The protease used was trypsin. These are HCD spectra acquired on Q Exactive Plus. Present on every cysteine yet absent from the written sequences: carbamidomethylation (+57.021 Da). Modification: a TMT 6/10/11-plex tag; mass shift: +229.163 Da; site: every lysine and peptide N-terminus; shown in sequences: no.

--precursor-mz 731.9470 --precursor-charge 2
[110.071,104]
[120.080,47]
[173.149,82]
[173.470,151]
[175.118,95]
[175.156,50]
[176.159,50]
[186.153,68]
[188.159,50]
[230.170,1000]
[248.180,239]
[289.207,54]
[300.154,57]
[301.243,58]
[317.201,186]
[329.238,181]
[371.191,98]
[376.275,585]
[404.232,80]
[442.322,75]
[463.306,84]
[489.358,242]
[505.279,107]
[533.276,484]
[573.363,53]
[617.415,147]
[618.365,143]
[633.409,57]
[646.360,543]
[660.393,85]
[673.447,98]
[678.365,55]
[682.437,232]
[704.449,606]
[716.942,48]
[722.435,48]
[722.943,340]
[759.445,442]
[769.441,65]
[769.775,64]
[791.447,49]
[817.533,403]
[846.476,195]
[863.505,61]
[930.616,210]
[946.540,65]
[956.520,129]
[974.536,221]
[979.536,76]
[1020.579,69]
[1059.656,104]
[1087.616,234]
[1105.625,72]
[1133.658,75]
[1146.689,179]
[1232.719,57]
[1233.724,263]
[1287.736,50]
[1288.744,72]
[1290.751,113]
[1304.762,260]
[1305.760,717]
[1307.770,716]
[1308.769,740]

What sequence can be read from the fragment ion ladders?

The 2+ precursor ion, m/z 731.9470, has neutral mass 1461.879 Da.

y series, C-terminal end first, starting from the mass of water plus a proton (19.018):
y1 376.275: +357.257 = K(+229.16)
y2 489.358: +113.083 = L/I
y3 617.415: +128.057 = Q
y4 704.449: +87.034 = S
y5 817.533: +113.084 = L/I
y6 930.616: +113.083 = L/I
y7 1059.656: +129.040 = E
y8 1146.689: +87.033 = S
From: last y ion; to: whole peptide (MH+); difference: 316.20 = S with the terminal +229.16

The b ladder begins at 1.007 (a proton) and is read from the N-terminus:
b1 317.201: +316.194 = S with the terminal +229.16
b2 404.232: +87.031 = S
b3 533.276: +129.044 = E
b4 646.360: +113.084 = L/I
b5 759.445: +113.085 = L/I
b6 846.476: +87.031 = S
b7 974.536: +128.060 = Q
b8 1087.616: +113.080 = L/I
The last b ion falls 357.26 short of MH+ minus water, which corresponds to K(+229.16)

The peptide SSEIISQLK is the match, with a theoretical mass of 1461.881 Da. Telling L from I takes more than these masses.

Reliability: 99%
Fragment ions:
230.17,tag ion
289.21,a1
317.20,b1
376.28,y1
404.23,b2
489.36,y2
505.28,a3
533.28,b3
617.42,y3
618.37,a4
646.36,b4
704.45,y4
722.94,precursor-H2O^2
759.45,b5
817.53,y5
846.48,b6
930.62,y6
946.54,a7
956.52,b7-H2O
974.54,b7
1059.66,y7
1087.62,b8
1146.69,y8